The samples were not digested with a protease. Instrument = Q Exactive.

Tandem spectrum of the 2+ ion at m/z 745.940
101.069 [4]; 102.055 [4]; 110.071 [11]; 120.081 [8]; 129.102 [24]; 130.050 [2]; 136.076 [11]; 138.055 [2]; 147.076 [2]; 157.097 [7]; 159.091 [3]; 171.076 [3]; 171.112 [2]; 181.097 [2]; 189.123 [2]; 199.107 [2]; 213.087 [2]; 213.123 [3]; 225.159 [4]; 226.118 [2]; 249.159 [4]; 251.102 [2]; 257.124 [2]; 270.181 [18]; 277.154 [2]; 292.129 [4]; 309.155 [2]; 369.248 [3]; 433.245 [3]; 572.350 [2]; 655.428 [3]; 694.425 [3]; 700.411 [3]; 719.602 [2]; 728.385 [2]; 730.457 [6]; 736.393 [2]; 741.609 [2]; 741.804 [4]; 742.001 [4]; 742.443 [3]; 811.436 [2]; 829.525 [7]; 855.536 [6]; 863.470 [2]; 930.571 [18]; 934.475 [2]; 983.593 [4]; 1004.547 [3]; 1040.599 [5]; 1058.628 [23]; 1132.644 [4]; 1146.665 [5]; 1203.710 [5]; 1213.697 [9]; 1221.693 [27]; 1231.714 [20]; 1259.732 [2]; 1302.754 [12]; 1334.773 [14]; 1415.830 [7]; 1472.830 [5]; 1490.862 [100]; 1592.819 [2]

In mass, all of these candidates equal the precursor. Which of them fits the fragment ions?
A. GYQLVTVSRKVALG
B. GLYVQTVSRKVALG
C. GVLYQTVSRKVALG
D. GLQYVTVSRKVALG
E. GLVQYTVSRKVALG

C

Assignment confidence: 99%
Explained peaks:
precursor	1490.862
y11	1221.693
a2	129.102
y10	1058.628
b11	1231.714
y9	930.571
b3	270.181
y12	1334.773
b12	1302.754
imm(Y)	136.076
b11-H2O	1213.697
y8	829.525
b2	157.097
b13	1415.830
y7	730.457
a11	1203.710
b10	1132.644
YQ internal	292.129
LY-CO internal	249.159
imm(Q)	101.069
b9	1004.547
b4	433.245
y2	189.123
y2-H2O	171.112
LY internal	277.154